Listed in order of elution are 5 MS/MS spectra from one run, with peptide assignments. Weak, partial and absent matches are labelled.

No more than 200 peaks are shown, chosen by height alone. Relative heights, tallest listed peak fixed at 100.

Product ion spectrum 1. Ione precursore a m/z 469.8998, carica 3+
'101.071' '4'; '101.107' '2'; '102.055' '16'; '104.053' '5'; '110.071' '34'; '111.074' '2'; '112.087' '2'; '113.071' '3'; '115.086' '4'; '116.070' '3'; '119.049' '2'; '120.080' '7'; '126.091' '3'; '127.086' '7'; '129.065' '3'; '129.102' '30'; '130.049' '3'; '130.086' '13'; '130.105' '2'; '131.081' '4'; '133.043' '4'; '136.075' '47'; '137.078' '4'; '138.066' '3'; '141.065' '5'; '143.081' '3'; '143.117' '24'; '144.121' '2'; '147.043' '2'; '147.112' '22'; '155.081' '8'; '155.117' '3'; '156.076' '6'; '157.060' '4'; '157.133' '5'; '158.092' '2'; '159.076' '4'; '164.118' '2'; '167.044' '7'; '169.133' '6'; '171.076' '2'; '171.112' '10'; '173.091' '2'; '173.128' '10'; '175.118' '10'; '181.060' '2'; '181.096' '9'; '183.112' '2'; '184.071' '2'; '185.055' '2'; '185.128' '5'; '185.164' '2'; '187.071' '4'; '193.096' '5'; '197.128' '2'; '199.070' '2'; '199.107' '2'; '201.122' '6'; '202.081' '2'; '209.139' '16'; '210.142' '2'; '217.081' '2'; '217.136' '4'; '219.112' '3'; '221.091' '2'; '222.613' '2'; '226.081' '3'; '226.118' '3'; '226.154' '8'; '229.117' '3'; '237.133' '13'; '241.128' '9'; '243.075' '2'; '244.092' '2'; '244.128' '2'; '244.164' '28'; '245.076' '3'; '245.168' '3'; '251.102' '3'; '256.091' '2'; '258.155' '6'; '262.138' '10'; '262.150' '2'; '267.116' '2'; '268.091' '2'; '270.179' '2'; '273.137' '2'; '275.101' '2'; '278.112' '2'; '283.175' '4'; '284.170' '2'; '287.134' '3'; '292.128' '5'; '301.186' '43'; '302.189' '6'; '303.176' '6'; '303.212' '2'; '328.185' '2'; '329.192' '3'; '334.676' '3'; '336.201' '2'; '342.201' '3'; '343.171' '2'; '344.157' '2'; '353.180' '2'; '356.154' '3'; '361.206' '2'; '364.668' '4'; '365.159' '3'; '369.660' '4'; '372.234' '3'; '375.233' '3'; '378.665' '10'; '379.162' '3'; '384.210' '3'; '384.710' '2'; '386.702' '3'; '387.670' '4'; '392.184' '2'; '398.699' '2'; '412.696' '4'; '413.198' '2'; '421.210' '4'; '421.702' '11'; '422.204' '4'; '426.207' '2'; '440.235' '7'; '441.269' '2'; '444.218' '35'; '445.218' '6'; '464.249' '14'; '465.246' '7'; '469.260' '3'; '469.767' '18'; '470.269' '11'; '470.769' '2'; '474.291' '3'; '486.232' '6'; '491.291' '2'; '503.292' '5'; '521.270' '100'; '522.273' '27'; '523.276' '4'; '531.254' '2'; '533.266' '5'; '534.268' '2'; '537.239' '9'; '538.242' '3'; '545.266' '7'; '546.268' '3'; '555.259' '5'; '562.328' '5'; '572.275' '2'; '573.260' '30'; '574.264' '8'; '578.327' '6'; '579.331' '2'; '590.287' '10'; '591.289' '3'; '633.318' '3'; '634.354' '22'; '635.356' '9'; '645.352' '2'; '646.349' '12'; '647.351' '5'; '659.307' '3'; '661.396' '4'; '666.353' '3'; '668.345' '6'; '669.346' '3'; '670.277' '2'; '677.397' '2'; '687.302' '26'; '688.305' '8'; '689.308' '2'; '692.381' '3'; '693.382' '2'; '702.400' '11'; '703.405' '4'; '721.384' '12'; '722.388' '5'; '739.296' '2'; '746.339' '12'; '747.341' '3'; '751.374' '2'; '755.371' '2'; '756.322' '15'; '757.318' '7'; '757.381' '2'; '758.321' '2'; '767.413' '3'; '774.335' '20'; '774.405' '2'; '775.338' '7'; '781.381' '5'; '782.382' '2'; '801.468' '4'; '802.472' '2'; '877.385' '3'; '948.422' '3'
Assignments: no assignments
Best candidate: not identified

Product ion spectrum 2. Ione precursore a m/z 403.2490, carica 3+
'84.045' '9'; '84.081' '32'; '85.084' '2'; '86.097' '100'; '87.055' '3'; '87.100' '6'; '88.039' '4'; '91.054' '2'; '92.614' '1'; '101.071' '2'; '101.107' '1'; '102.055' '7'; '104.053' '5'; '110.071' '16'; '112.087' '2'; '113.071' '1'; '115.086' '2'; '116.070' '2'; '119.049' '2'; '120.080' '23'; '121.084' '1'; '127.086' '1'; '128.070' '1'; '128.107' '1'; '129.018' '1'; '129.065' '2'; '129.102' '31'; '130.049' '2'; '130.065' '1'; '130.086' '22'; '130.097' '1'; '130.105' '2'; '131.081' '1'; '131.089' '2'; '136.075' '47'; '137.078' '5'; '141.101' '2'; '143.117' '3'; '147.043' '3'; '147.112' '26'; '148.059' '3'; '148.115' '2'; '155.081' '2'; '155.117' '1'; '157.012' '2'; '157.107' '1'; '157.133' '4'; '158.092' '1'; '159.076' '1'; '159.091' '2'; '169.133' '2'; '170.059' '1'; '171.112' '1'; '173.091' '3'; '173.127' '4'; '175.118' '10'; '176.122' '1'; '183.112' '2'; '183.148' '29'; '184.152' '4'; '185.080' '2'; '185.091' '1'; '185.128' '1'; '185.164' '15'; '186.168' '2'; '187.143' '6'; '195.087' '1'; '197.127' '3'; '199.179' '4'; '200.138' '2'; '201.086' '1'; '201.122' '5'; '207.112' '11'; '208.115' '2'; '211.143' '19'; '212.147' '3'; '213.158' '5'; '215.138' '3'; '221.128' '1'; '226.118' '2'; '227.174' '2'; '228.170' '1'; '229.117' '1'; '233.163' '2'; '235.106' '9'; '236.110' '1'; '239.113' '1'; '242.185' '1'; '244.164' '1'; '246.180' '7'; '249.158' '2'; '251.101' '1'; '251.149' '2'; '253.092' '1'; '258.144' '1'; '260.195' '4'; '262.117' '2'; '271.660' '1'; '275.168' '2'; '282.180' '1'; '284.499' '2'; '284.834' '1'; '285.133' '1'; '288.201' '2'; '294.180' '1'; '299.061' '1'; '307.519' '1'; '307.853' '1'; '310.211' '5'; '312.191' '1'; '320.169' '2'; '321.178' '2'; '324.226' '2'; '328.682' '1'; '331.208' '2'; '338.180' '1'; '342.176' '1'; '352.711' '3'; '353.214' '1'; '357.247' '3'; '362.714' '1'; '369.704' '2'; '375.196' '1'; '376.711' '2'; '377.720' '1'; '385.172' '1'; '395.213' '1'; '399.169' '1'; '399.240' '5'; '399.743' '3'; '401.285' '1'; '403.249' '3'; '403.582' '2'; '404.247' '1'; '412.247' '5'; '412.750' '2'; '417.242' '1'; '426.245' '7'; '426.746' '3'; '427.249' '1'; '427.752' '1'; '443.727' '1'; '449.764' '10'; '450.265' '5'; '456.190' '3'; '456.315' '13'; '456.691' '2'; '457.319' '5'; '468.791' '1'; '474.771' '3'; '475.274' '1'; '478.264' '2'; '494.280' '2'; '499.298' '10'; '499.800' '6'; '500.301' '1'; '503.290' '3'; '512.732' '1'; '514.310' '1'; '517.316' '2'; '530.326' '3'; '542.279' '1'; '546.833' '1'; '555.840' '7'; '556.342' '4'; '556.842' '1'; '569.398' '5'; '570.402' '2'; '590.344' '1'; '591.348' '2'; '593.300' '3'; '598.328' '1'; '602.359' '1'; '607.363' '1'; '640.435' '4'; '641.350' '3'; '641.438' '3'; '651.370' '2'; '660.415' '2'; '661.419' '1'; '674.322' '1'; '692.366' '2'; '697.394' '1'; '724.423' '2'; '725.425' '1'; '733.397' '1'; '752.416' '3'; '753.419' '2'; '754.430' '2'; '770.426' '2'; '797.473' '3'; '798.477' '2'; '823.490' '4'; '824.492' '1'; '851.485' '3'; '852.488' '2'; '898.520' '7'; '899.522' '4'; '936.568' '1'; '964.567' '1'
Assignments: no assignments
Best candidate: unassigned

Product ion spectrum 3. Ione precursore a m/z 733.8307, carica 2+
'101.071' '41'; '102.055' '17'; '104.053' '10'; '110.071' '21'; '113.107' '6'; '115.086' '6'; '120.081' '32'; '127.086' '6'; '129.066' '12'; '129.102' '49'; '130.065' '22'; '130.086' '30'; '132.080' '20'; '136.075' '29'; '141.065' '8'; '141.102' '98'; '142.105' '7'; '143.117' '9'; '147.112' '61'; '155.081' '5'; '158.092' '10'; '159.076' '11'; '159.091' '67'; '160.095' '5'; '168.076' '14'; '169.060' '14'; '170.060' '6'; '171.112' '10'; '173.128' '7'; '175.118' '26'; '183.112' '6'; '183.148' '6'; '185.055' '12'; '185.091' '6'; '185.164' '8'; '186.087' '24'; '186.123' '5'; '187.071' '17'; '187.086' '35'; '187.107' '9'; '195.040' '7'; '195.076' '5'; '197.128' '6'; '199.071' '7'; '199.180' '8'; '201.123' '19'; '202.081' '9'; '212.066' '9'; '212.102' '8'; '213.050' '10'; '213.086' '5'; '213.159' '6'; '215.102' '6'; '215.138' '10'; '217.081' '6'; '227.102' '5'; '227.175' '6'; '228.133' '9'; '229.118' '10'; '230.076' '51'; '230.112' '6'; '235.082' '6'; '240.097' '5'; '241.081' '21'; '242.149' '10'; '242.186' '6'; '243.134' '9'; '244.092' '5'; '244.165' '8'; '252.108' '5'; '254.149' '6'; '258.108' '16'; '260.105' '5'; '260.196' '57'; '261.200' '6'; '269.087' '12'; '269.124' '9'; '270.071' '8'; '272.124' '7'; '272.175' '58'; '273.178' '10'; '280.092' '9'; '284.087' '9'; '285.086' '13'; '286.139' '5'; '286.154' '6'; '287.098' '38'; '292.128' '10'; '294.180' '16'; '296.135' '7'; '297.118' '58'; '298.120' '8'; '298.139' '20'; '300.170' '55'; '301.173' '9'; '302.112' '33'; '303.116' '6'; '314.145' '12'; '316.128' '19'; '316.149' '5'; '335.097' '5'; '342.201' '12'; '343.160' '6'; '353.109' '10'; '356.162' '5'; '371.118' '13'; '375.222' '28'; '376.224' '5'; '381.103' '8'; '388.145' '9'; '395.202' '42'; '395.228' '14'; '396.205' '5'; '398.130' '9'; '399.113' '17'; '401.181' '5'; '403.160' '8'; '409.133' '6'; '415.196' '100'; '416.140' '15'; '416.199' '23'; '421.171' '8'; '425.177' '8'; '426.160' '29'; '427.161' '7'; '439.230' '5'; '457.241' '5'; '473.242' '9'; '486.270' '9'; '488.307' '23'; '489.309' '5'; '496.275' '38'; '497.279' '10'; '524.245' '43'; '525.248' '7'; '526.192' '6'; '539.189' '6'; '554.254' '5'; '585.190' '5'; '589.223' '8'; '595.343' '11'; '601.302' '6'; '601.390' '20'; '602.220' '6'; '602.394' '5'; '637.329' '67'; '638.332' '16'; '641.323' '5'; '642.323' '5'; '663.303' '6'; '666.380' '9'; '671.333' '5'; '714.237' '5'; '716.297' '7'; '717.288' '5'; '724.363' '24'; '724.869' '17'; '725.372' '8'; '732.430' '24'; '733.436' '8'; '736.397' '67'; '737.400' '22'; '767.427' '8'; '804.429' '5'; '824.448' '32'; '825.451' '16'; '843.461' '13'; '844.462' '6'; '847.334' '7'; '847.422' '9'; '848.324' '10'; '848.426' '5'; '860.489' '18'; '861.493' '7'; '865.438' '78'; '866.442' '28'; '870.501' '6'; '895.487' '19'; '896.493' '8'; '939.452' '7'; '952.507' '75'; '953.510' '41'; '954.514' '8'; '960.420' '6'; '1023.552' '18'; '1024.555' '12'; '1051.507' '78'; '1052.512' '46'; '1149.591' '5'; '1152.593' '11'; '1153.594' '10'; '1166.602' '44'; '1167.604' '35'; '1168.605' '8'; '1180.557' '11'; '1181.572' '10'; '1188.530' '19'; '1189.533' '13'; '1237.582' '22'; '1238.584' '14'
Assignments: no assignments
Best candidate: unknown
Several fragments fit a peptide of similar m/z: LWDVGAGTAVTTFK [z=2] - y1 147.112, y2 294.180, b2 300.170, y3 395.228, b3 415.196, y4 496.275, y5 595.343, b6 642.323, y6 666.380, y7 767.427, y8 824.448, y9 895.487, y10 952.507, y12 1166.602

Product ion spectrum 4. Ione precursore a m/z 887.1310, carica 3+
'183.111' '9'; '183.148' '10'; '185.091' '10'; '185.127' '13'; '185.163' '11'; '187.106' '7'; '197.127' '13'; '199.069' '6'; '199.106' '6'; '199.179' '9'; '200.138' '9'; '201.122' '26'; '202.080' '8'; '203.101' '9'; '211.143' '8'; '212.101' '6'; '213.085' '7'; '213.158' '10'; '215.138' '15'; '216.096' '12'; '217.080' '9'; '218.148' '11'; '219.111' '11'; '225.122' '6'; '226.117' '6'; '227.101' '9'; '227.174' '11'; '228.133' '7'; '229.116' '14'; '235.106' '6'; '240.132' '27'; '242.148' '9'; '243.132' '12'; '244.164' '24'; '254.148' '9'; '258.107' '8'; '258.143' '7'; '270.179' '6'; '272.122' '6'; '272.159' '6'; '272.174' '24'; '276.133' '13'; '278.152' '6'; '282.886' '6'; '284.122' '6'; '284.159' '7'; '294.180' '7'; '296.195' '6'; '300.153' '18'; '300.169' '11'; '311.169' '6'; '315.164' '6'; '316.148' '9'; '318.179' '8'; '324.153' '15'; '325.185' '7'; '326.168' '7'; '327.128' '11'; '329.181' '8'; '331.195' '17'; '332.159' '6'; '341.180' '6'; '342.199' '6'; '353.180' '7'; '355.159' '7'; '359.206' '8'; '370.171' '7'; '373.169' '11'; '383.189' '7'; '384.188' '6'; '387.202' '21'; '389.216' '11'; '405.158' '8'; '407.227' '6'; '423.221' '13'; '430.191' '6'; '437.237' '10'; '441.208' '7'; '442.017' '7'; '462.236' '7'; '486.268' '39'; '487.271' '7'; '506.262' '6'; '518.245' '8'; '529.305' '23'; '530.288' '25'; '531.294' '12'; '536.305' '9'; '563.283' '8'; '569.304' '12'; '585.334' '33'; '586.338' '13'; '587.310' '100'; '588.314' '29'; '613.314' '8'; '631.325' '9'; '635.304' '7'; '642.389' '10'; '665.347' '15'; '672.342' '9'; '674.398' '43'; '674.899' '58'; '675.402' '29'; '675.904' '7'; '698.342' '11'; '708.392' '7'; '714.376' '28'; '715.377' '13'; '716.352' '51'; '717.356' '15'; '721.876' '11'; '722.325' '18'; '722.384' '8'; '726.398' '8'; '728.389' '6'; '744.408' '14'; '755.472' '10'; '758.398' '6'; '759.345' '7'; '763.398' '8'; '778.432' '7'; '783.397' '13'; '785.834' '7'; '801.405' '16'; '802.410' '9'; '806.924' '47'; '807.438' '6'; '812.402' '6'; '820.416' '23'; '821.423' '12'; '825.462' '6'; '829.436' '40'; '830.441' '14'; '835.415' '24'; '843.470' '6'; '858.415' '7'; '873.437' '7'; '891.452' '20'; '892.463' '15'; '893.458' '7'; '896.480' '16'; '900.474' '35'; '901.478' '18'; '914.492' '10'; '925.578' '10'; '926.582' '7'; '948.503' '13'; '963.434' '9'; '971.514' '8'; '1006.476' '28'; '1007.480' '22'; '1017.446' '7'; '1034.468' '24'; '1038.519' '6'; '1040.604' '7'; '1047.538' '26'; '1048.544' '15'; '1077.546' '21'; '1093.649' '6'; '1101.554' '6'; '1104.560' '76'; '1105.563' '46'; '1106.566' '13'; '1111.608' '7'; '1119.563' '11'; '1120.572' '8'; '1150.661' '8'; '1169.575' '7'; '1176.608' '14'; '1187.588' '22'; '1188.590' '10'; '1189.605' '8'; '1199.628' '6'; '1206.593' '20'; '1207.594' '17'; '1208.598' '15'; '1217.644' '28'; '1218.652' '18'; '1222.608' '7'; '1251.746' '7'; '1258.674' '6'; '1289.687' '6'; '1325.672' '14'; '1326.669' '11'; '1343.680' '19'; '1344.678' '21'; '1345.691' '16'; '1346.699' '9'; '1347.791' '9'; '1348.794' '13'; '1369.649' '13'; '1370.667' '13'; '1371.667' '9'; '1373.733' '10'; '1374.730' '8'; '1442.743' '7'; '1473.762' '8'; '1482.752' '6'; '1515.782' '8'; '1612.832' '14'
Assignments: no assignments
Best candidate: no peptide assigned

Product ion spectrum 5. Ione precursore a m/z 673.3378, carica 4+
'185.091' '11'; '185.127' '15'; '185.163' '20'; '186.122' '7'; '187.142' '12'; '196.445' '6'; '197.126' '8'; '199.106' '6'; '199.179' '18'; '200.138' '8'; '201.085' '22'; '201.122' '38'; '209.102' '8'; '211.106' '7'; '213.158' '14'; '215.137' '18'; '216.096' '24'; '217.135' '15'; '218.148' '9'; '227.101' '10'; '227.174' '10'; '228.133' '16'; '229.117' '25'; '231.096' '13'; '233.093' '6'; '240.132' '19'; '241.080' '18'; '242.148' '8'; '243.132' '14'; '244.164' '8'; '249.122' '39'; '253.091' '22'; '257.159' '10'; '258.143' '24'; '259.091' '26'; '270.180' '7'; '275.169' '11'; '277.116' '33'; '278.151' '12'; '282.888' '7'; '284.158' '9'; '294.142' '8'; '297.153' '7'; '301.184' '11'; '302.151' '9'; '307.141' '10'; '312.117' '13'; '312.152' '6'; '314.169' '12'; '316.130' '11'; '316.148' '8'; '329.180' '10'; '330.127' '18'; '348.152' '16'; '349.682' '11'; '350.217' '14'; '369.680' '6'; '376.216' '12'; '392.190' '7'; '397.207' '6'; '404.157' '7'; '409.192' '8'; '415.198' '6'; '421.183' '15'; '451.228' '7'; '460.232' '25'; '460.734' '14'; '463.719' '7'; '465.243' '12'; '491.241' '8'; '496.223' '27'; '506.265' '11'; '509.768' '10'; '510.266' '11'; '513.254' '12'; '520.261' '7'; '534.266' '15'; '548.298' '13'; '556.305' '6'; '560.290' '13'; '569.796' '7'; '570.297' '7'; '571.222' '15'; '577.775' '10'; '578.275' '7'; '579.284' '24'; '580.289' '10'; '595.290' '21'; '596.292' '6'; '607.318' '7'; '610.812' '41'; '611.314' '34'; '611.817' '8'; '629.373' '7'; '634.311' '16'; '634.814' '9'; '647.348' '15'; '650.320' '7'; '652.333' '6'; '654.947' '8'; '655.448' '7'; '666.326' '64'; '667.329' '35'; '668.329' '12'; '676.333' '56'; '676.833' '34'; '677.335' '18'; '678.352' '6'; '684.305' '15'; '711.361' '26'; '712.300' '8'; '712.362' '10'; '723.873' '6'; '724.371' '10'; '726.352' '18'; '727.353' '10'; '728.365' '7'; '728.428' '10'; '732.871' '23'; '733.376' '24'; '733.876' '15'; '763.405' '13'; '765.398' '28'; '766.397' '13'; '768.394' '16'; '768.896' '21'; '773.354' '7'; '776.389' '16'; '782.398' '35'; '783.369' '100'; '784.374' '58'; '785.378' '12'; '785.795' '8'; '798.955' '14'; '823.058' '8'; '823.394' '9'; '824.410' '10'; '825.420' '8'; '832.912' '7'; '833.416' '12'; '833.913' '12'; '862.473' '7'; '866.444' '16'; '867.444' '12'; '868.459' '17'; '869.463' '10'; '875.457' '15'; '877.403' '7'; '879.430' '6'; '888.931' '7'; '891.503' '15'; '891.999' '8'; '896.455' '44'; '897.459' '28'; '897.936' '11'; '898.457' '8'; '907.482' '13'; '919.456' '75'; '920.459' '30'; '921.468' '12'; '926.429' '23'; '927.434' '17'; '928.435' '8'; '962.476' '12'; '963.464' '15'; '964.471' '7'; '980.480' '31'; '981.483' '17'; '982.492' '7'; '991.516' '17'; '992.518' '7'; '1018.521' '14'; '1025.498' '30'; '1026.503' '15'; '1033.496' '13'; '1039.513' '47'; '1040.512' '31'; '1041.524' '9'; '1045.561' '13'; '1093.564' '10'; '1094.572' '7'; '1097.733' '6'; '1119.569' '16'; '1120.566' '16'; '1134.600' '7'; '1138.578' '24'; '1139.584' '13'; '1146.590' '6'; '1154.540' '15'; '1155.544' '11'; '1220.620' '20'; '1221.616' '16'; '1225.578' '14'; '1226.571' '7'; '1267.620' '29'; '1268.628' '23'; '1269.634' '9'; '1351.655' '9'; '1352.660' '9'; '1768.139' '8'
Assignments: no assignments
Best candidate: unknown
Several fragments fit a peptide of similar m/z: VIHDNFGIEEALMTTVHAYTATQK [z=4] - b2 213.158, y2 275.169, b3 350.217, y3 376.216, b4 465.243, b6 726.352, b9 1025.498, b10 1154.540, y11 1220.620, b11 1225.578

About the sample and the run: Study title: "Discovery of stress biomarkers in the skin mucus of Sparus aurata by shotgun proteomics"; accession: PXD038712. Sampled organism(s): Sparus aurata. Sample details: material: skin mucus; treatment: hypoxia. Protein cleavage by trypsin. Instrument of acquisition: Q Exactive.